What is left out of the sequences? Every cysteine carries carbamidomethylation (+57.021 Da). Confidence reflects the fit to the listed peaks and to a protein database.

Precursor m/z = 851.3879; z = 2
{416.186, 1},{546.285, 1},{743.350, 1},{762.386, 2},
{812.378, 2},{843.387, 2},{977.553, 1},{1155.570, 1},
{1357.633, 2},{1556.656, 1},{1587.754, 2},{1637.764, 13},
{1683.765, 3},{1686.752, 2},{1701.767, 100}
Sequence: DTQAMK[hydroxyisobutyryl]EM[Oxidation]HFHPK
Posterior probability: 35%
Precursor neutral mass: 1700.761 Da
Matched peaks: y6 (812.378) | y8 (1155.570) | y10 (1357.633) | y11 2+ (743.350) | prec (1701.767)

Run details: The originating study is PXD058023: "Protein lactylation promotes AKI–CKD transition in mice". Species of origin: Mus musculus. Recorded for this sample: material: kidney. The digest was prepared with trypsin. Measured on timsTOF Pro. Fragment m/z values are singly charged equivalents where a charge could be assigned, and as recorded otherwise.